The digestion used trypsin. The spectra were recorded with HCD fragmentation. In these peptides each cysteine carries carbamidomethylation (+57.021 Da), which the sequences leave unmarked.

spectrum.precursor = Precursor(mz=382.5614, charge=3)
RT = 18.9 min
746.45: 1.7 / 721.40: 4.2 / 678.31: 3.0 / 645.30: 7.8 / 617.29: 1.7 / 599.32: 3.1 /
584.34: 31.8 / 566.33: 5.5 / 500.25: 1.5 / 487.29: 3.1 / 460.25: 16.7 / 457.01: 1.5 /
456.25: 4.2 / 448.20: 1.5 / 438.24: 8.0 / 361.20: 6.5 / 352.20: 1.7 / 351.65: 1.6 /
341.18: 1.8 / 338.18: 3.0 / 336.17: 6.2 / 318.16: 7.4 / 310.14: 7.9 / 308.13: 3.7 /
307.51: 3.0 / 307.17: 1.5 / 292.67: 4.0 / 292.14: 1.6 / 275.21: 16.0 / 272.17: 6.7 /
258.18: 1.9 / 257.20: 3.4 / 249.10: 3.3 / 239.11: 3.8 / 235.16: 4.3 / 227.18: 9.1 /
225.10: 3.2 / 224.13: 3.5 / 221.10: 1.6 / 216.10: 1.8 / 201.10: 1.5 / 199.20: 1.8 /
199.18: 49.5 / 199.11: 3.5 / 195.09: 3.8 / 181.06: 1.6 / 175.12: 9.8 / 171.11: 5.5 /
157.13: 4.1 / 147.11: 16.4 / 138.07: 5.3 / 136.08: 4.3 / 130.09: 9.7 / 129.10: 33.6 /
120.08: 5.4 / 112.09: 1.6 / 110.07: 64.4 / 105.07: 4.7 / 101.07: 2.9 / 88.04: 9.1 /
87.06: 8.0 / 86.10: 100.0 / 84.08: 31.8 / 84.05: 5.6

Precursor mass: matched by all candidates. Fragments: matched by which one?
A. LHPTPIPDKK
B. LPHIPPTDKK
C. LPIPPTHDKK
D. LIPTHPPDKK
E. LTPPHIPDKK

Candidate D. Compare the matched b and y ions: 3 for A, 2 for B, 2 for C, 9 for D and 3 for E.

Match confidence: almost certain
What each peak is: Imm-K-NH3 (84.08); Imm-L/I (86.10); Imm-D (88.04); Imm-H (110.07); y1-H2O (129.10); y1-NH3 (130.09); y1 (147.11); internal PT-CO (171.11); internal PT (199.11); a2 (199.18); internal TH-H2O (221.10); b2 (227.18); internal TH (239.11); y2-H2O (257.20); y2-NH3 (258.18); y2 (275.21); y5 2+ (292.67); y8 3+ (307.17); internal PPD (310.14); internal PTH-H2O (318.16); internal PTH (336.17); internal PDK (341.18); y6-H2O 2+ (352.20); y6 2+ (361.20); internal PPDK (438.24); y8 2+ (460.25); y4 (487.29); y5-H2O (566.33); y5 (584.34); internal PTHPPD (645.30); y6 (721.40)